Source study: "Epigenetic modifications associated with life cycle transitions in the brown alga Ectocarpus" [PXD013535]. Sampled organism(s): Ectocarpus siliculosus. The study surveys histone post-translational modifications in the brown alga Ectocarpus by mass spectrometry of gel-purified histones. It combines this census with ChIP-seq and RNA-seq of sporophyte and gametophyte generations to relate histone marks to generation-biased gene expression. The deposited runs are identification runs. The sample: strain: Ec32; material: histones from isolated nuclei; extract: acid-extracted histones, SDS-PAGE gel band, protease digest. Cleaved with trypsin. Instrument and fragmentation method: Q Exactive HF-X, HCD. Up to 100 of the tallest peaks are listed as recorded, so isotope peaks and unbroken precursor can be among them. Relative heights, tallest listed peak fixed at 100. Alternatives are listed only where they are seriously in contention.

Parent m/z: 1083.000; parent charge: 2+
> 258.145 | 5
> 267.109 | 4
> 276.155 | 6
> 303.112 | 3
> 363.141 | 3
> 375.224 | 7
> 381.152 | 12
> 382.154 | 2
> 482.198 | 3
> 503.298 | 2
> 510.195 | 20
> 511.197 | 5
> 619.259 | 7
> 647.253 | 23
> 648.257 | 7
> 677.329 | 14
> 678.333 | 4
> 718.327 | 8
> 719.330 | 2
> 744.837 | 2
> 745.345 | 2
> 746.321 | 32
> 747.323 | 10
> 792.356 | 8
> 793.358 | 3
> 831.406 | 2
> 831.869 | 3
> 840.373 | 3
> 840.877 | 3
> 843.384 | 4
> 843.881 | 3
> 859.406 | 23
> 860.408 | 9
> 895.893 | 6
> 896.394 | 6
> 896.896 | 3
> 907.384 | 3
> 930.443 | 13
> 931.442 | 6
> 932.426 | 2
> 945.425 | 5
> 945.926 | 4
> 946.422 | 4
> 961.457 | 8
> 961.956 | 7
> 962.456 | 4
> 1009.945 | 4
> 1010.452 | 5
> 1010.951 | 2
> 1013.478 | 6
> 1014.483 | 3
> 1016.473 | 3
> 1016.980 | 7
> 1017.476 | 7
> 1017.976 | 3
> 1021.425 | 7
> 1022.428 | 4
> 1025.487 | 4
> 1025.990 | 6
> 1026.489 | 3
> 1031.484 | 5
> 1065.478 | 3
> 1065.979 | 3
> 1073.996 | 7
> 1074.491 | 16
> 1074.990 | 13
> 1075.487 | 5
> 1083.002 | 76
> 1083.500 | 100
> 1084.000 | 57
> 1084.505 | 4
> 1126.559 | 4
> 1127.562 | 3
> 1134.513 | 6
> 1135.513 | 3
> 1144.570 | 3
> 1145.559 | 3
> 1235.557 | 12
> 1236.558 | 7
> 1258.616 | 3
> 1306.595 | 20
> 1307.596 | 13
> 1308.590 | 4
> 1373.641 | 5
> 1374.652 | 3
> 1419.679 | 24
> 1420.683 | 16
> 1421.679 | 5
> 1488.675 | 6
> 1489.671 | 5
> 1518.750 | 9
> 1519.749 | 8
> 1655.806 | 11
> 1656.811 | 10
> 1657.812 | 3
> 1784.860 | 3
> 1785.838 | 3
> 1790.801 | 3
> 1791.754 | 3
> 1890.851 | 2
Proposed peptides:
  DQHEHVIATLNDDC(pam)QVEK (probable)
PTMs: propionamide on C14; Share of listed intensity explained: 96%; Bonds covered: 17 of 17; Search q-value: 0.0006; Neutral mass: 2163.985 Da; Residues whose order the peaks leave open: none
Annotated peaks: 1083.500 (precursor(2+)+i) | 1083.002 (precursor(2+)) | 1084.000 (precursor(2+)+2i) | 746.321 (b6) | 1419.679 (y12) | 647.253 (b5) | 859.406 (b7) | 510.195 (b4) | 1306.595 (y11) | 1420.683 (y12+i) | 1074.491 (precursor-NH3(2+)) | 677.329 (y5) | 1074.990 (precursor-NH3(2+)+i) | 1307.596 (y11+i) | 930.443 (b8) | 381.152 (b3) | 1235.557 (y10) | 1655.806 (y14) | 747.323 (b6+i) | 1656.811 (y14+i) | 1518.750 (y13) | 860.408 (b7+i) | 792.356 (y6) | 718.327 (a6) | 961.457 (y16(2+)) | 1519.749 (y13+i) | 1021.425 (y8) | 1236.558 (y10+i) | 961.956 (y16(2+)+i) | 1017.476 (y17-NH3(2+)+i) | 375.224 (y3) | 648.257 (b5+i) | 1016.980 (y17-NH3(2+)) | 619.259 (a5) | 1073.996 (precursor-H2O(2+)) | 1488.675 (b13) | 1134.513 (y9) | 1025.990 (y17(2+)+i) | 931.442 (b8+i) | 276.155 (y2) | 1013.478 (b9-H2O) | 896.394 (b15(2+)+i) | 895.893 (b15(2+)) | 1373.641 (b12) | 1075.487 (precursor-NH3(2+)+2i) | 1421.679 (y12+2i) | 1031.484 (b9) | 1010.452 (b17(2+)+i) | 945.425 (b16(2+)) | 1489.671 (b13+i) | 511.197 (b4+i) | 258.145 (y2-H2O) | 1025.487 (y17(2+)) | 1084.505 (precursor(2+)+3i) | 1308.590 (y11+2i) | 267.109 (internal HE) | 945.926 (b16(2+)+i) | 962.456 (y16(2+)+2i) | 1126.559 (b10-H2O) | 946.422 (b16(2+)+2i) | 678.333 (y5+i) | 1009.945 (b17(2+)) | 1022.428 (y8+i) | 1657.812 (y14+2i) | 907.384 (y7) | 1144.570 (b10) | 1784.860 (y15) | 793.358 (y6+i) | 1016.473 (y17-H2O(2+)) | 1135.513 (y9+i) | 363.141 (b3-H2O) | 482.198 (a4) | 1374.652 (b12+i) | 1026.489 (y17(2+)+2i) | 1258.616 (b11) | 831.869 (b14(2+)) | 1127.562 (b10-H2O+i) | 1014.483 (b9-H2O+i) | 896.896 (b15(2+)+2i) | 303.112 (internal C(pam)Q) | 1017.976 (y17-NH3(2+)+2i) | 744.837 (b13(2+)) | 831.406 (a7) | 1010.951 (b17(2+)+2i) | 382.154 (b3+i) | 745.345 (b13(2+)+i) | 719.330 (a6+i)